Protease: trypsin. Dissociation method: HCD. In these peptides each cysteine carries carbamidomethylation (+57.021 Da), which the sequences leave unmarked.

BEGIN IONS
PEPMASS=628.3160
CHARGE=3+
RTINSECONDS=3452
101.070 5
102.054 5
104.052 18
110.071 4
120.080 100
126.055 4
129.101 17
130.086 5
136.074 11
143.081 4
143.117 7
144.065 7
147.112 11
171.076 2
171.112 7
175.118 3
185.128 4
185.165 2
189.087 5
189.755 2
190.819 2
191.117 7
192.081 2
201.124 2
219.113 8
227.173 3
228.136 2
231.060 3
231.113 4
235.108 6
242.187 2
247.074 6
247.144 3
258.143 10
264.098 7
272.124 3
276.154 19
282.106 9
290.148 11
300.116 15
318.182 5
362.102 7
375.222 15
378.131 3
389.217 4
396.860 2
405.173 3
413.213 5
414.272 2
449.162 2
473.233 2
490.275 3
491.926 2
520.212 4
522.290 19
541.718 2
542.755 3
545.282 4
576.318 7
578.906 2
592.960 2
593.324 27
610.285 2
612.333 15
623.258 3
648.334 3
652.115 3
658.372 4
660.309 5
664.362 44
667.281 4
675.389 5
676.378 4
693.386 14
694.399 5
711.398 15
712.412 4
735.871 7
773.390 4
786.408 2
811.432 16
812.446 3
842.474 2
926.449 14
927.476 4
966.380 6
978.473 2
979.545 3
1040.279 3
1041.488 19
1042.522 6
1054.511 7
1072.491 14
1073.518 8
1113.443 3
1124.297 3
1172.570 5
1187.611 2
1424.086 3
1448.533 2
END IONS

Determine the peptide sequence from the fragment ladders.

The precursor, m/z 628.3160 with charge state 3+, has neutral mass 1881.926 Da.

Start at 19.018 (water plus a proton) and follow the y series from the C-terminus:
y1 147.112: +128.094 = K
y2 276.154: +129.042 = E
y3 375.222: +99.068 = V
y4 522.290: +147.068 = F
y5 593.324: +71.034 = A
y6 664.362: +71.038 = A
y7 811.432: +147.070 = F
y8 926.449: +115.017 = D
y9 1041.488: +115.039 = D
Mass difference, last y ion to MH+: 841.45 = an open gap

b-ion ladder, read starting at the N-terminus, from a single proton (1.007):
b? 300.116: +299.109 = an open gap
b? 612.333: +312.217 = maybe R + R
b? 711.398: +99.065 = V
b? 1072.491: +361.093 = an open gap

b 711.398 plus y 1041.488 differs from the neutral mass plus two protons by 131.05 = M

Putting the steps together: <gap 299.109><gap 312.217>VMDDFAAFVEK. This is not a full sequence.

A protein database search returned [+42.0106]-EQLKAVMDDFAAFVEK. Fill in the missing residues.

299.109 Da is [+42.0106]-EQ, whose residues add up to 299.112.
312.217 Da is LKA, whose residues add up to 312.216.
The peptide's calculated mass is 1881.918 Da.

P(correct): 0.99
Fragment matches:
101.070 Imm-Q
102.054 Imm-E
104.052 Imm-M
120.080 Imm-F
129.101 y1-18
130.086 y1-17
143.081 int. AA
143.117 int. AV-28
144.065 a1
147.112 y1
171.112 int. AV
191.117 int. FA-28
219.113 int. FA
231.060 int. DD
231.113 int. VM
242.187 int. LK
247.074 int. MD
247.144 int. FV
258.143 y2-18
272.124 a2
276.154 y2
282.106 b2-18
290.148 int. FAA
300.116 b2
318.182 int. AFV
362.102 int. MDD
375.222 y3
389.217 int. AAFV
405.173 int. DFAA
413.213 b7-17^2
449.162 int. DDFA
522.290 y4
593.324 y5
610.285 b10^2
612.333 b5
664.362 y6
693.386 b6-18
711.398 b6
735.871 y13^2
811.432 y7
926.449 y8
1041.488 y9
1072.491 b9